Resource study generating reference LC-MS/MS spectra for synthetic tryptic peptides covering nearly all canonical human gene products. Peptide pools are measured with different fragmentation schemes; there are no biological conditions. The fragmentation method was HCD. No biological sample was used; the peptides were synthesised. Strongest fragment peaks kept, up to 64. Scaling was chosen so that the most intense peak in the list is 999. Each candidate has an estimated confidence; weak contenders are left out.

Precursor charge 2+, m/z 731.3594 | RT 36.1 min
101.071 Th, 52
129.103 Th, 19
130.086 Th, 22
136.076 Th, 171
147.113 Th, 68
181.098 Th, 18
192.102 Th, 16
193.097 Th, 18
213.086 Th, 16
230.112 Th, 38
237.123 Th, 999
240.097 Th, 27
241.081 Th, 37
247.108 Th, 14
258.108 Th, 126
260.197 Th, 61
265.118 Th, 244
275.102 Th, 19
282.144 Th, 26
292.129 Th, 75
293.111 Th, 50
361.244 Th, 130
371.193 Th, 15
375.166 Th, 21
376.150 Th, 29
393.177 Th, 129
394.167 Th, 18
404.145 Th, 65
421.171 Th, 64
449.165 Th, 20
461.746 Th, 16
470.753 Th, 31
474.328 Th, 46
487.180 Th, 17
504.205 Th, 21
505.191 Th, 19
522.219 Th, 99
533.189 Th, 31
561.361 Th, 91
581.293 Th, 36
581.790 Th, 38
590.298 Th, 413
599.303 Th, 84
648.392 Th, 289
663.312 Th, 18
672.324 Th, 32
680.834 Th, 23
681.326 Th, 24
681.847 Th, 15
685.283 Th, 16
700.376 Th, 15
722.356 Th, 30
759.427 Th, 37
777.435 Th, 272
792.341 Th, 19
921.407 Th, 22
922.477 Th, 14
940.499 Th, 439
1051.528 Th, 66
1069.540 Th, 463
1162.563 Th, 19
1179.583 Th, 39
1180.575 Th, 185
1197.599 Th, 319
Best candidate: TYQEYESSLTLK (99%)
Chemical formula: C65H100N14O24 | Precursor mass error: +0.5 ppm | Share of listed intensity explained: 91% | Neutral mass: 1460.704 Da | Order not shown by the fragments: none
Peak annotations: imm. Q at 101.07 | y(1)-H2O at 129.10 | y(1)-NH3 at 130.09 | imm. Y at 136.08 | y(1) at 147.11 | int(QE-CO) at 230.11 | a(2) at 237.12 | int(QE-H2O) at 240.10 | b(2)-H2O at 247.11 | int(QE) at 258.11 | y(2) at 260.20 | b(2) at 265.12 | int(EY-H2O) at 275.10 | int(YQ) at 292.13 | int(EY) at 293.11 | y(3) at 361.24 | b(3)-H2O at 375.17 | b(3)-NH3 at 376.15 | b(3) at 393.18 | int(YQE) at 421.17 | y(8)-H2O 2+ at 461.75 | y(8) 2+ at 470.75 | y(4) at 474.33 | b(4)-H2O at 504.21 | b(4)-NH3 at 505.19 | b(4) at 522.22 | y(5) at 561.36 | y(10)-H2O 2+ at 590.30 | y(10) 2+ at 599.30 | y(6) at 648.39 | y(11)-NH3 2+ at 672.32 | y(11) 2+ at 680.83 | b(5) at 685.28 | prec-H2O 2+ at 722.36 | y(7)-H2O at 759.43 | y(7) at 777.44 | y(8) at 940.50 | y(9)-H2O at 1051.53 | y(9) at 1069.54 | y(10)-H2O at 1179.58 | y(10)-NH3 at 1180.58 | y(10) at 1197.60